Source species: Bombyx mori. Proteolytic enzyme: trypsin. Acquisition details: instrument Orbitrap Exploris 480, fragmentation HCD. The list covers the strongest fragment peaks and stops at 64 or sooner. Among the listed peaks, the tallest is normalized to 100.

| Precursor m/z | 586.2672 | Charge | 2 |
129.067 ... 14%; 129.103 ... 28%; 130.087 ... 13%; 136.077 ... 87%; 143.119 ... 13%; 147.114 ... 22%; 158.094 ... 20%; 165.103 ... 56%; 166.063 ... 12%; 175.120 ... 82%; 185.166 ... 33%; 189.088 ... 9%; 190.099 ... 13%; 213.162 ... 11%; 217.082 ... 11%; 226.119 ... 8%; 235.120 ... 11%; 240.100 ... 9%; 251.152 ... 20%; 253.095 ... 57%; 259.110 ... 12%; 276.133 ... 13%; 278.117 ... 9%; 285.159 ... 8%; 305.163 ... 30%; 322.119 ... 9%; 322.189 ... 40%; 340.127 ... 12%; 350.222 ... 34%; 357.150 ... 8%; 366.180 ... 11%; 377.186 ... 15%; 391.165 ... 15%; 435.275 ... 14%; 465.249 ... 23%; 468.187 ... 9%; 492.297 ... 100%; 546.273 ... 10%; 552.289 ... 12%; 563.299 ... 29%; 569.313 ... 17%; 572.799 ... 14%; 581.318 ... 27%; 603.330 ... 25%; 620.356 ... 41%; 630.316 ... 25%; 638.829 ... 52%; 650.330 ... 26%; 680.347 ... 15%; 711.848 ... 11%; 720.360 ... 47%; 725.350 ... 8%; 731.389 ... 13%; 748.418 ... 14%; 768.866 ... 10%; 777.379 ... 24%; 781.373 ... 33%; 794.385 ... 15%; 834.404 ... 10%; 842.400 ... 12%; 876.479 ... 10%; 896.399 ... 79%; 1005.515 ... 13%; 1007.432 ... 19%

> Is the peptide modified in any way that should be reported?
No.

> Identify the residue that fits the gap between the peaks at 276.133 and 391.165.
Here the gap is 115.032, a match for aspartate (D) with its residue mass of 115.027.

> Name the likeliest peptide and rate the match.
FQDMSPQYR
Reliability: 0.99

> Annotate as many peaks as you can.
136.08 -> imm. Y, 175.12 -> y1, 896.40 -> y7, 781.37 -> y6, 563.30 -> y4, 650.33 -> y5, 158.09 -> y1-NH3, 1007.43 -> y8-NH3, 391.17 -> b3, 276.13 -> b2, 259.11 -> b2-NH3, 546.27 -> y4-NH3

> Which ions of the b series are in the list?
b2 and b3.

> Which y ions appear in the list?
y1, y4, y5, y6 and y7.

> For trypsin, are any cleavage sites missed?
Zero missed sites.

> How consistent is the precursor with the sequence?
Since the calculated m/z is 586.2637, the error works out to +6.0 ppm.